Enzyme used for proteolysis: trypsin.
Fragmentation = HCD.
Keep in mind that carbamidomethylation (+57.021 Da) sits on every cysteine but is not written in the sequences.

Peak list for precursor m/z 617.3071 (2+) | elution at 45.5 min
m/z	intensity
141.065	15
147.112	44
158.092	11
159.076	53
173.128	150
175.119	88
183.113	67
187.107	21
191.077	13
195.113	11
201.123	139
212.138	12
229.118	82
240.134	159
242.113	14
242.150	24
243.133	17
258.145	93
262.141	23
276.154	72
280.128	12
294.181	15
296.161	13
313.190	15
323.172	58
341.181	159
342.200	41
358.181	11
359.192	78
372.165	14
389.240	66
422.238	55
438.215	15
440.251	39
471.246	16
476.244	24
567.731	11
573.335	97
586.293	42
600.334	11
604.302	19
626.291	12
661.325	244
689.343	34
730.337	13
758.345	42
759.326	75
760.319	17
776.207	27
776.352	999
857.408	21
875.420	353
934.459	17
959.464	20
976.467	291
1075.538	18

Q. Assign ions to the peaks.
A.
b2-H2O	141.065
y1-NH3	158.092
b2	159.076
int TV-CO	173.128
y1	175.119
int TV-H2O	183.113
int TV	201.123
b3-H2O	240.134
b3	258.145
b4-H2O	341.181
b4	359.192
y8^2+	438.215
b5-H2O	440.251
y4	476.244
y5-H2O	586.293
y5	604.302
y6	661.325
y7-H2O	758.345
y7-NH3	759.326
y7	776.352
y8-H2O	857.408
y8	875.420
y9	976.467
y10	1075.538

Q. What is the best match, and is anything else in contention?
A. GTVTVN[Deamidated]GQTAER (99%)